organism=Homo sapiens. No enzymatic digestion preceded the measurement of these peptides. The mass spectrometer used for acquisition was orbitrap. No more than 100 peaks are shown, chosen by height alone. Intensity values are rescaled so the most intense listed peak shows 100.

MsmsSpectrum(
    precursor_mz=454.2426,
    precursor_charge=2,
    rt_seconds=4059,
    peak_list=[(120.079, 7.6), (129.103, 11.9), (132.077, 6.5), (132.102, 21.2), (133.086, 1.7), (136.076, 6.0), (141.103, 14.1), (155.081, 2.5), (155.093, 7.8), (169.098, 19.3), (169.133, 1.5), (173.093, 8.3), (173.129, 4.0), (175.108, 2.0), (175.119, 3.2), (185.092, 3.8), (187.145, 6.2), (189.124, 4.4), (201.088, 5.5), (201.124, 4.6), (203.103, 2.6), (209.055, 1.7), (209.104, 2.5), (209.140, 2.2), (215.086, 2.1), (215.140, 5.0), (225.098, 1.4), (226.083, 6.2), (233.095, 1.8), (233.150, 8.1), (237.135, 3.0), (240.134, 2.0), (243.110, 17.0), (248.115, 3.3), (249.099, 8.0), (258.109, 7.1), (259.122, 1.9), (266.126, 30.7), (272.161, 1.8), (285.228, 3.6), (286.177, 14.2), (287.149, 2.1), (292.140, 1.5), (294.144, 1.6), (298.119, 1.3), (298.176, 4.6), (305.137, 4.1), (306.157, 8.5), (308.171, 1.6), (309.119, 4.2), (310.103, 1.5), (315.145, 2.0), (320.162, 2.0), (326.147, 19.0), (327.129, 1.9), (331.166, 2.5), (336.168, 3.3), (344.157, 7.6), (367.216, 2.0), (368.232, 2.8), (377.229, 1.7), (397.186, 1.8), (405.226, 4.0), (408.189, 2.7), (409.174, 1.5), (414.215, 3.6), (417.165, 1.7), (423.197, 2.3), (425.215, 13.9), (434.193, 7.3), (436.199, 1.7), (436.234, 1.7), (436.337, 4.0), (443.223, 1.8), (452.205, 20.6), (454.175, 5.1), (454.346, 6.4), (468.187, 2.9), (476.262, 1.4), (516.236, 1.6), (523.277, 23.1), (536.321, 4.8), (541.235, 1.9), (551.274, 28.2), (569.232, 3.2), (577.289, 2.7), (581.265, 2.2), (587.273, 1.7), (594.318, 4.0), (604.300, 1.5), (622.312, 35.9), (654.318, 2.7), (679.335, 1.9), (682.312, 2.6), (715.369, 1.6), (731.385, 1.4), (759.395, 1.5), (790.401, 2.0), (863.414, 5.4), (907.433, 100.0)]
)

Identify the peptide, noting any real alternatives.
1. HQWVAPAV | firm, 99%

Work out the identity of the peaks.
189.124 y(2), 240.134 APA internal, 248.115 b(2)-H2O, 249.099 b(2)-NH3, 266.126 b(2), 286.177 y(3), 414.215 QWV internal, 434.193 b(3)-H2O, 452.205 b(3), 523.277 a(4), 551.274 b(4), 594.318 a(5), 604.300 b(5)-H2O, 622.312 b(5), 790.401 b(7)

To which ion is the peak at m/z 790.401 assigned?
The annotation at m/z 790.401 is b(7), which stands for the first 7 residues (HQWVAPA), charge 1+.

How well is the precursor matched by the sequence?
The error is -0.6 ppm, given a calculated m/z of 454.2429.

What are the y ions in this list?
y2 and y3.